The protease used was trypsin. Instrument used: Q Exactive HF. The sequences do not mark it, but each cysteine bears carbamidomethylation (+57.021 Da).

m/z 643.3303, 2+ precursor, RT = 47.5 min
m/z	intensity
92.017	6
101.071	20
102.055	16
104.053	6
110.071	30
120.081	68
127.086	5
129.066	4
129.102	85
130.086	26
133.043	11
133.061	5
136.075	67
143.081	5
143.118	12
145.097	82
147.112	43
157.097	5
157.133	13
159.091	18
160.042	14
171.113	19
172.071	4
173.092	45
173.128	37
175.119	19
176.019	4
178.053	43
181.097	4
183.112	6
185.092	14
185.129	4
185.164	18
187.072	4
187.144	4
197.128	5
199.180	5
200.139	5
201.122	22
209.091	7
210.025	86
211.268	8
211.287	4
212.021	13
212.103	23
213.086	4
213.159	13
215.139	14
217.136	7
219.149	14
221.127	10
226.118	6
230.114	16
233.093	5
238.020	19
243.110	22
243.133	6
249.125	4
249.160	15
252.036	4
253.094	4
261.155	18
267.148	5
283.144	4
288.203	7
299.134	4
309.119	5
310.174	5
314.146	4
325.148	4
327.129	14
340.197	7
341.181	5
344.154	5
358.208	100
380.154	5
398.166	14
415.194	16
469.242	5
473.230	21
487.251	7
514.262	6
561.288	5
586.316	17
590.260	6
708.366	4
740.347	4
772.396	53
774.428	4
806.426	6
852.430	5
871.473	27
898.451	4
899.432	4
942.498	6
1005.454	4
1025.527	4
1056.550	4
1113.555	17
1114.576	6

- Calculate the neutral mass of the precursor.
  1284.646 Da, i.e. (m/z − 1.00728) × 2.

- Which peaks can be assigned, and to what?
  147.112 [y1 +K], 261.155 [y2 +N], 358.208 [y3 +P], 473.230 [y4 +D], 586.316 [y5 +L], 772.396 [y6 +W], 871.473 [y7 +V], 942.498 [y8 +A], 1056.550 [y9 +N], 1113.555 [y10 +G], 173.092 [b2 +TA], 230.114 [b3 +G], 344.154 [b4 +N], 415.194 [b5 +A], 514.262 [b6 +V], 129.102 [y1-H2O], 130.086 [y1-NH3], 340.197 [y3-H2O], 341.181 [y3-NH3], 212.103 [b3-H2O], 327.129 [b4-NH3], 398.166 [b5-NH3], 145.097 [a2], 243.110 [int AGN], 314.146 [int AGNA], 159.091 [imm. W]

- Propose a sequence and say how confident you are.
  TAGNAVWLDPNK (prob. 99%)